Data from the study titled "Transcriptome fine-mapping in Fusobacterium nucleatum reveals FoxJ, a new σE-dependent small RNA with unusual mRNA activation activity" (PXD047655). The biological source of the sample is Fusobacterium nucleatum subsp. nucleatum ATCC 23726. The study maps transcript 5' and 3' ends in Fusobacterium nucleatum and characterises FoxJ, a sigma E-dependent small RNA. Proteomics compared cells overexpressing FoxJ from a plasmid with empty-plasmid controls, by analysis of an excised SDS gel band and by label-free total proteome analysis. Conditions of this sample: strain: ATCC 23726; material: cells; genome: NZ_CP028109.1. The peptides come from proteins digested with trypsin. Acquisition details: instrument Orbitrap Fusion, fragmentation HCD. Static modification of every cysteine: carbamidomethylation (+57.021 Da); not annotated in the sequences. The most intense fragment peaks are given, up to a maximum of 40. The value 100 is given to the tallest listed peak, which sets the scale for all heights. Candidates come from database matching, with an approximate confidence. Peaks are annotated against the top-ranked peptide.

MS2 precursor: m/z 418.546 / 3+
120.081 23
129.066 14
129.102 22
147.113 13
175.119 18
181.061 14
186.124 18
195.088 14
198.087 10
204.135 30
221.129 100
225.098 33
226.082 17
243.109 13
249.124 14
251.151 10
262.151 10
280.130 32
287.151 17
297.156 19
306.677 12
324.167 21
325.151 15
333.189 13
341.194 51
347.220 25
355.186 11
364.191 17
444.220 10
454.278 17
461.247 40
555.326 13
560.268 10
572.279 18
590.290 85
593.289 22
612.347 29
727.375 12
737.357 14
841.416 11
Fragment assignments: y1-H2O = 129.102, y1 = 147.113, y2-H2O = 186.124, y2 = 204.135, b2-H2O = 225.098, b2-NH3 = 226.082, b2 = 243.109, y6++ = 306.677, b3-H2O = 324.167, b3-NH3 = 325.151, y3 = 341.194, y7-H2O++ = 355.186, y7++ = 364.191, y4 = 454.278, y5 = 555.326, y6 = 612.347, y7 = 727.375, y9 = 841.416
Proposed peptide: QNVAGGN(+0.98)GTLHGK (99%)
Theoretical neutral mass: 1252.6160 Da
Backbone bonds with an ion: 9 of 12
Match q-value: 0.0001
From protein: Cupin domain protein (pmi, D5RFS1)
Residues: 44-56
Protein's organism: Fusobacterium nucleatum
Order not fixed by the main ion series: Q1-N2, V3-A4